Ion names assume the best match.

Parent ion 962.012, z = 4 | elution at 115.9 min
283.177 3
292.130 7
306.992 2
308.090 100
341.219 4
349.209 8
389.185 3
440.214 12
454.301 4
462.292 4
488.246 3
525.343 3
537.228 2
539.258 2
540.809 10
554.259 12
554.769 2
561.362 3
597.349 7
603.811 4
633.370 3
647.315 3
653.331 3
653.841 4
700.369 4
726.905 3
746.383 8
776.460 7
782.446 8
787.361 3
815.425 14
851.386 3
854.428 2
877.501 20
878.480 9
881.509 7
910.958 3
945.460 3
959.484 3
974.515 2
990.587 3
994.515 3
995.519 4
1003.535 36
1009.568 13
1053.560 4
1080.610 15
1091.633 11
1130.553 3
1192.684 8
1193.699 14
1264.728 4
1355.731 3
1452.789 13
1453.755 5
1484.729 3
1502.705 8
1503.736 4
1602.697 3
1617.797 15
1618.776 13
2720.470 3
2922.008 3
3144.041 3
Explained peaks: {"341.219": "b4", "349.209": "y3", "440.214": "int VENP", "454.301": "b5", "462.292": "y4", "525.343": "b6", "554.259": "int PGGVEN", "561.362": "y5", "726.905": "y13++", "776.460": "y7", "782.446": "b8", "877.501": "y8", "881.509": "b9", "990.587": "y9", "994.515": "y19-H2O++", "1003.535": "y19++", "1009.568": "b10", "1080.610": "b11", "1091.633": "y10", "1192.684": "y11", "1193.699": "b12", "1264.728": "b13", "1355.731": "y12", "1452.789": "y13"}
Candidate: AIVGLAQEVQAIAGQYQVPGGVENPYTTLTSQVITTK
Reliability: confident
Modifications: none
Monoisotopic mass: 3844.0258 Da
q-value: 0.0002

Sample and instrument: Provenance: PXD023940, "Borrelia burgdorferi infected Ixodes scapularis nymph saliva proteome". The sample: organism: Ixodes scapularis; material: saliva. Digested with trypsin. Analysis was carried out on Q Exactive.